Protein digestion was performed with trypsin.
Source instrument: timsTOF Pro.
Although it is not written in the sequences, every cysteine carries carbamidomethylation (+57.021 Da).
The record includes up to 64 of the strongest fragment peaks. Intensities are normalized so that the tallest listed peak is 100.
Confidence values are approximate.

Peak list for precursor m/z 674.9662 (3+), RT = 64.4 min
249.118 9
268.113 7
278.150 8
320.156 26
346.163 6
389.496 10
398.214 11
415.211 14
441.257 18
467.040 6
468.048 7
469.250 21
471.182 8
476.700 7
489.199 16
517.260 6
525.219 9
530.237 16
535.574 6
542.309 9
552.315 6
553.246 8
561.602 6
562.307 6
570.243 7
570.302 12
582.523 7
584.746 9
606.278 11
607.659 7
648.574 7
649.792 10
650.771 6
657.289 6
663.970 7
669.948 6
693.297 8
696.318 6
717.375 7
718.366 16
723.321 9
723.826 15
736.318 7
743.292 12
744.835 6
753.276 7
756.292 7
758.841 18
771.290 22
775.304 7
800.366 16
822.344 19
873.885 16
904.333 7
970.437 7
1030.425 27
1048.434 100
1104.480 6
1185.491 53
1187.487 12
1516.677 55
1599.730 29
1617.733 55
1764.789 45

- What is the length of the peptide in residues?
  It has 16 residues.

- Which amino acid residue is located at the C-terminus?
  Lysine, symbol K.

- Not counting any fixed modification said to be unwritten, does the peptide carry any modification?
  No, none.

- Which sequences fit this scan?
  EEFTAFLHPEEYDHMK - high

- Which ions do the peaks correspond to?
  1048.434 is y8, 1516.677 is y12, 1617.733 is y13, 1185.491 is y9, 1764.789 is y14, 1599.730 is y13-H2O, 1030.425 is y8-H2O, 320.156 is internal FTA, 771.290 is internal PEEYDH, 469.250 is internal AFLH, 822.344 is y6, 758.841 is y12²⁺, 873.885 is y14-H2O²⁺, 489.199 is b4-H2O, 530.237 is y4, 800.366 is y13-H2O²⁺, 723.826 is y11²⁺ iso1, 415.211 is y3, 398.214 is internal FLH, 649.792 is y10²⁺, 723.321 is y11²⁺, 693.297 is y5, 278.150 is y2

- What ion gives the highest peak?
  m/z 1048.434 is assigned as y8, that is, the last 8 residues (PEEYDHMK), charge 1+.

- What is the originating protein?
  Calumenin-A (calua, B5X186, Salmo salar), residues 174 to 189; the same sequence is also encoded elsewhere (other genes: 14).

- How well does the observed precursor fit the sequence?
  The calculated m/z equals 674.9683; accordingly, the error equals -3.0 ppm.

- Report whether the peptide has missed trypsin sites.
  No missed sites.